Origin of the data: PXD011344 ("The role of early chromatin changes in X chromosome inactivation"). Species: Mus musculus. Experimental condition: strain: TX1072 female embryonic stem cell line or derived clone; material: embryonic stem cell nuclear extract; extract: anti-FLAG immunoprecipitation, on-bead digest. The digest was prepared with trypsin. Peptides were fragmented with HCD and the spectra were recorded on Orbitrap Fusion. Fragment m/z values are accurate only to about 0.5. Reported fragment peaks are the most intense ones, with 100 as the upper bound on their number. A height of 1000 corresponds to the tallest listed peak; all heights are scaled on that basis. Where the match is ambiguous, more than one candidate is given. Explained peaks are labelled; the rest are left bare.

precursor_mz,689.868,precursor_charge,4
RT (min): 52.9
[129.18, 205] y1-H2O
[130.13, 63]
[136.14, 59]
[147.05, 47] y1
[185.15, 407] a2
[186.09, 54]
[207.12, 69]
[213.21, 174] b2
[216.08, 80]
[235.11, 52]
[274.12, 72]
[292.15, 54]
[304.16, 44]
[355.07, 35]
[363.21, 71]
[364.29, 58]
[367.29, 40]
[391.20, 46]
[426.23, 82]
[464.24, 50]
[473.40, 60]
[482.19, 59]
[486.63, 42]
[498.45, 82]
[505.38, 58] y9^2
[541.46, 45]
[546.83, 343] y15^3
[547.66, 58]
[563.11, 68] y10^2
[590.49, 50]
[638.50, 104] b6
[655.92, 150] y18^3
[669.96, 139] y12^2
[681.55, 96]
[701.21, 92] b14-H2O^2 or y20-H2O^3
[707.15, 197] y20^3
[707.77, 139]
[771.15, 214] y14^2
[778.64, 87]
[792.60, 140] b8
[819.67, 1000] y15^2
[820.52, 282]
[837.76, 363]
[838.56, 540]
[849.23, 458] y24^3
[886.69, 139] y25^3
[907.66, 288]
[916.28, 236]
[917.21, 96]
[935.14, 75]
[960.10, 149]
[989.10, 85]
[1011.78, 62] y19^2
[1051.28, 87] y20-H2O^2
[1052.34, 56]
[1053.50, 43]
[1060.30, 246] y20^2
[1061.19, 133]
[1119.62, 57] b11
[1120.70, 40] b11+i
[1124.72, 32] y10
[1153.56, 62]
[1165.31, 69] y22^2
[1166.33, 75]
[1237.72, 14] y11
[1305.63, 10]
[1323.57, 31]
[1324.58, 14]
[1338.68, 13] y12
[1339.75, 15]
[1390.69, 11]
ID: VISKPLPGPTEPSDTLDSIRGFSNTK
Conf.: confident
Alternative assignments: none close
Calculated mass: 2755.4392 Da | Share of listed intensity explained: 52% | Bonds covered: 13 of 25 | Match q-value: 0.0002 | Protein: Smoothelin (Smtn, Q921U8) | Protein positions: 261-286 | Measured neutral mass: 2755.443 Da | Order taken from the database: S3-K4, P5-L6, P9-E11, S13-D14, S18-T25